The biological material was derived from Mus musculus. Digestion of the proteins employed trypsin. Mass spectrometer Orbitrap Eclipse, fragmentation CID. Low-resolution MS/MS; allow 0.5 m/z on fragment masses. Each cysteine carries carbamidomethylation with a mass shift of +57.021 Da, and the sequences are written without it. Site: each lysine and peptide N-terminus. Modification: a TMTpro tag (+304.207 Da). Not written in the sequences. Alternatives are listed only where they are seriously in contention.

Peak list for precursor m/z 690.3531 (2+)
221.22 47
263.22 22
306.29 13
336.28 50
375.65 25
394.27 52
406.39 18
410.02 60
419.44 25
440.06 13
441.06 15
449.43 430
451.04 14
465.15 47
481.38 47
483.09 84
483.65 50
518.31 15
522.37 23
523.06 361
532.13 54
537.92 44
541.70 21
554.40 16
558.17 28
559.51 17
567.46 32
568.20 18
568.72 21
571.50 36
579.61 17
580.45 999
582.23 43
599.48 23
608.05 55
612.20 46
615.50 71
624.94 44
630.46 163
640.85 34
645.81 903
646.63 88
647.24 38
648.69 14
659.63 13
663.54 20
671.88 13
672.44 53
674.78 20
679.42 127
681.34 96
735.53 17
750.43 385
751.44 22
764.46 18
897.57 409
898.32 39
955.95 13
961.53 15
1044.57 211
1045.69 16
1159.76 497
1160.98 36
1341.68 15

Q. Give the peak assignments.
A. 221.22 y2 +MA, 336.28 y3 +D, 483.09 y4 +F, 630.46 y5 +F, 419.44 b1 +N, 679.42 b3 +LF, 750.43 b4 +A, 897.57 b5 +F, 1044.57 b6 +F, 1159.76 b7 +D, 465.15 y4-H2O, 612.20 y5-H2O, 681.34 precursor-H2O++, 751.44 b4 isotope, 1045.69 b6 isotope

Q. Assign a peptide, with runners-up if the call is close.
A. NLFAFFDMA [firm, 99%]

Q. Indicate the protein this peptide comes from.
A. Aspartate aminotransferase, mitochondrial (Got2, P05202), residues 237 to 245.

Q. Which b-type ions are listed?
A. b1, b3, b4, b5, b6 and b7.

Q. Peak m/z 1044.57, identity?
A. m/z 1044.57 is identified as b6, representing the first 6 residues (NLFAFF), charge 1+.

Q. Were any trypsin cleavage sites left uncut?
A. Zero missed sites.